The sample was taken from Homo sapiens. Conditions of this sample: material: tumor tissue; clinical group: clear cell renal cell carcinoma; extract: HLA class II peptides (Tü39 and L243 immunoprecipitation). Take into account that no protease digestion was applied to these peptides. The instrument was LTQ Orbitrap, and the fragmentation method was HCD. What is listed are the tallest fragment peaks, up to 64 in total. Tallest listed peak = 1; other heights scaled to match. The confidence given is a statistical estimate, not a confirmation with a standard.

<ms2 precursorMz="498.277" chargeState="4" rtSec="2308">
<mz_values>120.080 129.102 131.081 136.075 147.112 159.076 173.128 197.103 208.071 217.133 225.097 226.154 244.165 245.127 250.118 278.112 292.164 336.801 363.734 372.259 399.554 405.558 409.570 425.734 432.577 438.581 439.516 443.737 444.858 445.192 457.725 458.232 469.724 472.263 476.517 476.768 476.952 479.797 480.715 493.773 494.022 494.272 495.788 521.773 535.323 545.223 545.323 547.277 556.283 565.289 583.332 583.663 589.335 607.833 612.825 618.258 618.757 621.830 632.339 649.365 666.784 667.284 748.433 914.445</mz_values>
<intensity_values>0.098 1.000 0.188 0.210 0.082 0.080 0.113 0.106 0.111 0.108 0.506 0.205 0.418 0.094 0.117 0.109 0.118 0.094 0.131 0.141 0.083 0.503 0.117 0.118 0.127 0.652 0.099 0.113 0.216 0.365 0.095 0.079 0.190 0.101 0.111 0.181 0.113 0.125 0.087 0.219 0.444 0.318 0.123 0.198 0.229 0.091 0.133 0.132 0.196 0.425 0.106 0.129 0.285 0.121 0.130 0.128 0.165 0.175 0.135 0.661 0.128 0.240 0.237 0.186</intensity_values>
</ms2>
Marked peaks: 147.112 is y1; 244.165 is y2; 372.259 is y3; 535.323 is y4; 649.365 is y5; 748.433 is y6; 589.335 is y14(3+); 476.517 is y15(4+); 225.097 is b2; 914.445 is b7; 457.725 is b7(2+); 521.773 is b8(2+); 565.289 is b9(2+); 621.830 is b10(2+); 129.102 is y1-H2O; 226.154 is y2-H2O; 632.339 is y5-NH3; 556.283 is b9-H2O(2+); 612.825 is b10-H2O(2+); 197.103 is a2; 493.773 is p-H2O(4+); 494.022 is p-NH3(4+); 136.075 is imm Y; 476.768 is y15(4+) isotope; 494.272 is p-NH3(4+) isotope
ID: SHLRQYEKSIVNYKPK (prob. 0.99)
Mods: none; Elemental formula: C90H144N26O25; Matched intensity: 54%; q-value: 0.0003; Protein: Alpha-actinin-1 (ACTN1, P12814); Measured neutral mass: 1989.079 Da; Order not shown by the fragments: L3-E7